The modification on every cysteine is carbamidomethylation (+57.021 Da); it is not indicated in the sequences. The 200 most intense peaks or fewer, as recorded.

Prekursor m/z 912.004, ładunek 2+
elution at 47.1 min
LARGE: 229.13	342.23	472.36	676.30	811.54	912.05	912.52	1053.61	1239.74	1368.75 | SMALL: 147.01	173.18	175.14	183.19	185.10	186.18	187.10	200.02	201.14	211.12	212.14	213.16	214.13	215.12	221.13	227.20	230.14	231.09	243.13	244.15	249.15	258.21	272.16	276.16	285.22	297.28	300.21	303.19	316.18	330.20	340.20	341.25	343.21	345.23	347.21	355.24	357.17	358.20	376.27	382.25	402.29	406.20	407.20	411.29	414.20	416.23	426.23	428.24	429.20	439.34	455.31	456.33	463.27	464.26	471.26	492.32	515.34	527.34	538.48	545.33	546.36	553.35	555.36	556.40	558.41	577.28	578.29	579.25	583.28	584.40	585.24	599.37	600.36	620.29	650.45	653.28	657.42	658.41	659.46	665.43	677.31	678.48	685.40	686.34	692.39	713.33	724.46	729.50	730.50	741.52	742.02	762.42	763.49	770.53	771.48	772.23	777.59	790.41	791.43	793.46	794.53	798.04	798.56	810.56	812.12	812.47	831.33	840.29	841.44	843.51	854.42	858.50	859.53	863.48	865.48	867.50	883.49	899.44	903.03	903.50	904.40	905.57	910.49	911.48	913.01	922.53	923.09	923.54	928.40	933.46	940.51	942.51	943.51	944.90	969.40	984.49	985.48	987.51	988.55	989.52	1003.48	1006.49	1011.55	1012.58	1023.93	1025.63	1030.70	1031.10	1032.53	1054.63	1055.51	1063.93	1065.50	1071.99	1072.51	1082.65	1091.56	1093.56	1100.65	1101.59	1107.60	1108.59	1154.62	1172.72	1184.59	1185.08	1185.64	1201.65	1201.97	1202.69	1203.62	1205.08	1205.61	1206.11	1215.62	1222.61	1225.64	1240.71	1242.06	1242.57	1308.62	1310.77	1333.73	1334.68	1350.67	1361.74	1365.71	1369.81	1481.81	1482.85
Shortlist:
* DLLLEWLEPNKPVEK	99%
Formula: C85H135N19O25
Monoisotopic mass: 1821.9877 Da
Explained intensity: 28%
Bonds covered: 10 of 14
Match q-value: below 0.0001
Protein match: DUF4352 domain-containing protein (Nmar_0789, A9A5H4)
Position in protein: 111-125
Organism: Nitrosopumilus maritimus
Neutral mass: 1821.993 Da
Assignments: 276.16 = y2, 472.36 = y4, 600.36 = y5, 811.54 = y7, 940.51 = y8, 1053.61 = y9, 1239.74 = y10, 1368.75 = y11, 1481.81 = y12, 741.52 = y12++, 229.13 = b2, 342.23 = b3, 455.31 = b4, 584.40 = b5, 770.53 = b6, 883.49 = b7, 1012.58 = b8, 258.21 = y2-H2O, 211.12 = b2-H2O, 865.48 = b7-H2O, 1333.73 = b11-H2O, 201.14 = a2, 556.40 = a5, 676.30 = b11++ or y11-H2O++, 903.03 = p-H2O++, 585.24 = b5 13C, 771.48 = b6 13C, 1054.63 = y9 13C, 1240.71 = y10 13C, 1369.81 = y11 13C, 1482.85 = y12 13C

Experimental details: Species of origin: Nitrosopumilus maritimus SCM1. Sample conditions: strain: SCM1; material: whole cells; medium: trace metal clean medium with 1 mM ammonia. The digesting enzyme was trypsin. These spectra were measured on Orbitrap Fusion. Fragment tolerance: 0.5 m/z.